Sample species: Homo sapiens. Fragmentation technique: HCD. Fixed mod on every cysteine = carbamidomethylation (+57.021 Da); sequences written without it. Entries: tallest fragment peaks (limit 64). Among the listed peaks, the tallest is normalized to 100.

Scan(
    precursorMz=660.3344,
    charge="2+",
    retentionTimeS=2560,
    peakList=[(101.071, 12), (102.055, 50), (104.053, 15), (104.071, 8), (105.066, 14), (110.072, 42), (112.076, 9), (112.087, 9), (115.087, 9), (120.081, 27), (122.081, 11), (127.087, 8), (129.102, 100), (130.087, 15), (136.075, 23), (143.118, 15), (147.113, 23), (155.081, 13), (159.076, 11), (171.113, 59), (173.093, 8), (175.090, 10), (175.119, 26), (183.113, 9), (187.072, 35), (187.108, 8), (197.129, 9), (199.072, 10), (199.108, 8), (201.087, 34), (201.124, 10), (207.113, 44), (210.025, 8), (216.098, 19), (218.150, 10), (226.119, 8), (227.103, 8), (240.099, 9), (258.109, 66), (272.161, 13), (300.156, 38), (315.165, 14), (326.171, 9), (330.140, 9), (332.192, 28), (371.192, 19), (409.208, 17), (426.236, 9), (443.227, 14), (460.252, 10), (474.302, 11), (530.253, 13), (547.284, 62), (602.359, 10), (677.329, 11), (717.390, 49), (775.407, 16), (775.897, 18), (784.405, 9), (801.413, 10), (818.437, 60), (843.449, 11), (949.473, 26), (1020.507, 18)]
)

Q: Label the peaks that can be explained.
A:
- y1, 147.113
- y2, 218.150
- y3, 332.192
- y4, 460.252
- y5, 547.284
- y7, 717.390
- y8, 818.437
- y9, 949.473
- y10, 1020.507
- b2, 171.113
- b3, 300.156
- b4, 371.192
- y1-H2O, 129.102
- y1-NH3, 130.087
- y2-NH3, 201.124
- y3-NH3, 315.165
- y4-NH3, 443.227
- y5-NH3, 530.253
- y8-NH3, 801.413
- a2, 143.118
- a3, 272.161
- internal GEA-H2O, 240.099
- internal GEA, 258.109
- internal SQN, 330.140
- imm. Q, 101.071
- imm. E, 102.055
- imm. M, 104.053

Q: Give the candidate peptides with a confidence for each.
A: LGEAMTGISQNAK
Est. probability: 0.99

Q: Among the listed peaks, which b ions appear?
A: b2, b3 and b4.

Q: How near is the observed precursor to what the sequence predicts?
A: Since the calculated m/z is 660.3348, the error works out to -0.6 ppm.

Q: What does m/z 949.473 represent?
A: Ion: y9. m/z: 949.473. Corresponds to the last 9 residues (MTGISQNAK), charge 1+.

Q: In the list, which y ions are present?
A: y1, y2, y3, y4, y5, y7, y8, y9 and y10.